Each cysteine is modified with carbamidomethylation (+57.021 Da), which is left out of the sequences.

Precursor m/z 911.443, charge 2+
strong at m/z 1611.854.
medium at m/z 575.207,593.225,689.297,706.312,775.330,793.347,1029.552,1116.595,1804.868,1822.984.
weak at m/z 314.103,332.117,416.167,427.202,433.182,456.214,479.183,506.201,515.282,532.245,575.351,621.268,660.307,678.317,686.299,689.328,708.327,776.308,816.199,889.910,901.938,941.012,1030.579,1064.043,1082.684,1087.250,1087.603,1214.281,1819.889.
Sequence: ESDFNISPDEIIESVK
How sure: highly likely
Modified residues: none; Stretches of unproven order: E1-D3, P8-I11, I12-K16
Peak annotations: 314.10 [b3-H2O+] | 332.12 [b3+] | 479.18 [b4+] | 515.28 [y9++] | 575.35 [y5+] | 593.23 [b5+] | 678.32 [a6+] | 706.31 [b6+] | 775.33 [b7-H2O+] | 776.31 [b7-NH3+] | 793.35 [b7+] | 1029.55 [y9+] | 1116.60 [y10+]

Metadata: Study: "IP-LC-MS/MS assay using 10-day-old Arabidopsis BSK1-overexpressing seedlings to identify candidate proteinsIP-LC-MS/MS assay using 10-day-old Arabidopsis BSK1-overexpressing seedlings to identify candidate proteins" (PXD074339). The sample was taken from Arabidopsis thaliana. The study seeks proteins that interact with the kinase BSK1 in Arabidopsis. The sample: material: seedlings; time: 10 days; extract: anti-GFP immunoprecipitation. The peptides result from digestion with trypsin. Note that the data were acquired on timsTOF Pro with CID fragmentation.